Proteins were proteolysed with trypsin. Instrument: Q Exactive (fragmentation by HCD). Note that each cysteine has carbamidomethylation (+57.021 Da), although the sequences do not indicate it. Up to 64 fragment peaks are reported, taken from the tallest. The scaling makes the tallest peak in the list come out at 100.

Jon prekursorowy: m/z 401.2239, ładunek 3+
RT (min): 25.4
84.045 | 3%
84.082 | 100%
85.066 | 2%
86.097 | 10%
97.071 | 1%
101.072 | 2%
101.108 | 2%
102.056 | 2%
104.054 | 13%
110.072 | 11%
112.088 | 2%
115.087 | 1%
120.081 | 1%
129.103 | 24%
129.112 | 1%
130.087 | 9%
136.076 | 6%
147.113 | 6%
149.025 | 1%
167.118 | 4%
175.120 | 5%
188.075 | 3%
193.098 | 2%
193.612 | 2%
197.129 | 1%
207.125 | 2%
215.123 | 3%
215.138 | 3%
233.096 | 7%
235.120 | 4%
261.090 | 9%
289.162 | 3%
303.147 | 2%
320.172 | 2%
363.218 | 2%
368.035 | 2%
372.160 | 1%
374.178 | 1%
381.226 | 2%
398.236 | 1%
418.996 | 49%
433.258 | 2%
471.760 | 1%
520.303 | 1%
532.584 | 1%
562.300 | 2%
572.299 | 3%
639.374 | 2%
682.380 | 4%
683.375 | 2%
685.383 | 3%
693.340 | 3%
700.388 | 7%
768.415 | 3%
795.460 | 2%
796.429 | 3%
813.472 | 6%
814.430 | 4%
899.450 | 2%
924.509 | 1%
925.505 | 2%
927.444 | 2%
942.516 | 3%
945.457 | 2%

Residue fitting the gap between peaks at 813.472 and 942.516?
The interval measures 129.044 and matches glutamate (E), residue mass 129.043.

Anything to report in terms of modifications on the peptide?
No, there is none to report.

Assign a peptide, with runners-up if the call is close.
1. KMEIYRPHK (prob. 0.99)

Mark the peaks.
147.113 y1 +K, 381.226 y3 +PH, 700.388 y5 +YR, 813.472 y6 +I, 942.516 y7 +E, 471.760 y7++, 129.103 y1-H2O, 130.087 y1-NH3, 520.303 y4-NH3, 924.509 y7-H2O, 372.160 b3-NH3, 101.108 a1, 433.258 internal IYR, 562.300 internal EIYR, 84.045 imm. E-H2O, 84.082 imm. K-NH3, 86.097 imm. L/I, 102.056 imm. E, 104.054 imm. M, 110.072 imm. H, 112.088 imm. R-NH3, 129.112 imm. R, 136.076 imm. Y, 925.505 y7-H2O isotope